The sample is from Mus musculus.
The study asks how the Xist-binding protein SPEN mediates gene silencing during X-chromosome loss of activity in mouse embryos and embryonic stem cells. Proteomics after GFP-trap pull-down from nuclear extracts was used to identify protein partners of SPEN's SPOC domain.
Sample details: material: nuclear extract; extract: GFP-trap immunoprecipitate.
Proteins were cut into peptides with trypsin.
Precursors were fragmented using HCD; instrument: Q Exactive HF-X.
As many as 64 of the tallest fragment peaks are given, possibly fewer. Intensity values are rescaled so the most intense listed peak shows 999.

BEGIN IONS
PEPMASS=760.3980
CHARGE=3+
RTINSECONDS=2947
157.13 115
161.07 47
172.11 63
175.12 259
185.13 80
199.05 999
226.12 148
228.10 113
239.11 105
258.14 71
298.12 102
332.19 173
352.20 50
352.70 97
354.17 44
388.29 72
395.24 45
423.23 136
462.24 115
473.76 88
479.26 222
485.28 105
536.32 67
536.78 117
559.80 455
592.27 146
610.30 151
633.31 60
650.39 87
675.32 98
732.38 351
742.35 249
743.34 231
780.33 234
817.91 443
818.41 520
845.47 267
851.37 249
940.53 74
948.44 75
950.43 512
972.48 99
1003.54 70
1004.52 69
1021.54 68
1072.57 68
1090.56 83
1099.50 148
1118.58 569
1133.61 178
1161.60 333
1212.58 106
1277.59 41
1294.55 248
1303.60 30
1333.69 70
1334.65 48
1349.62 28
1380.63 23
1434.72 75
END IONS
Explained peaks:
388.29	y3+
423.23	b8++
473.76	b9++
536.78	b11-H2O++
559.80	y9++
633.31	b6+
650.39	y5+
732.38	b7+
845.47	b8+
1003.54	b10+
1004.52	y8-NH3+
1021.54	y8+
1072.57	b11-H2O+
1090.56	b11+
1118.58	y9+
1133.61	a12+
1161.60	b12+
1333.69	y12+
1434.72	y13+
Putative peptide: AGFRSNVLTGSAPQQDFDKLK
Conf.: firm
Also possible: none
Modified residues: none | Theoretical neutral mass: 2278.1706 Da | Error: +0.7 ppm | Explained intensity: 32% | Backbone bonds with an ion: 10 of 20